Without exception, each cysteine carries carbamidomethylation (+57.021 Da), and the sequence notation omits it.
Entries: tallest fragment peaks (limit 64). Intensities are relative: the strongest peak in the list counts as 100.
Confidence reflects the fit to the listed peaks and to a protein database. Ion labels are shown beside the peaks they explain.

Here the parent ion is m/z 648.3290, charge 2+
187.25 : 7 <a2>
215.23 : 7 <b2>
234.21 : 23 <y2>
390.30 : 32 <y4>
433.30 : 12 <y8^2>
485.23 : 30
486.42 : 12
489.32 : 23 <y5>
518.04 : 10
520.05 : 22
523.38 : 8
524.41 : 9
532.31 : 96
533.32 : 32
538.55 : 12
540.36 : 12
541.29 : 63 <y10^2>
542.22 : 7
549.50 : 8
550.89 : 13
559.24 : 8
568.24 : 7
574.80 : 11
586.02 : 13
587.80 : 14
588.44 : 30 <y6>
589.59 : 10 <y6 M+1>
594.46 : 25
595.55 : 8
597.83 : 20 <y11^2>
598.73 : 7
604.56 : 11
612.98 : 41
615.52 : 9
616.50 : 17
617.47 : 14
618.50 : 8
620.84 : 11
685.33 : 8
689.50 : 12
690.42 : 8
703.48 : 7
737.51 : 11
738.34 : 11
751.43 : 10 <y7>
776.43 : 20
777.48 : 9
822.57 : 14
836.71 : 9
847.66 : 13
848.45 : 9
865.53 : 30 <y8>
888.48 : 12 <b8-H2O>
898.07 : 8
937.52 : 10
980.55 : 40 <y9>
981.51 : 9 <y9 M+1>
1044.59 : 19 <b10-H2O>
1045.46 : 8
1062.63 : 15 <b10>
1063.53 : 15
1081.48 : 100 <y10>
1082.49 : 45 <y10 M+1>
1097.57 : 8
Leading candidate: TLTDNM[Dioxidation]VVGVSK
Reliability: 0.90
Also possible: none in contention
Calculated monoisotopic mass: 1294.6439 Da | Error: -0.3 ppm | Explained intensity: 44% | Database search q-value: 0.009 | Neutral mass: 1294.643 Da | Order taken from the database: G9-V10, S11-K12

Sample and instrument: The sample was sourced from Arabidopsis thaliana. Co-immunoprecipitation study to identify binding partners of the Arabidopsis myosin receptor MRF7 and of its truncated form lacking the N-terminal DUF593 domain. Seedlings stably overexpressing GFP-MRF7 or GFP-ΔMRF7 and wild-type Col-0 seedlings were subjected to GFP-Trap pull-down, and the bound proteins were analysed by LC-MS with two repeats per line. Sample details: strain: Col-0; material: whole seedlings; genotype: overexpression of GFP-MRF7; treatment: GFP-Trap pull-down; time: 2 weeks; medium: half-strength MS agar; extract: GFP-Trap co-immunoprecipitate, in-gel trypsin digest. Enzyme: trypsin. Spectra from LTQ Orbitrap Velos, fragmentation method CID. Fragment masses are of low resolution, good to about 0.5 m/z.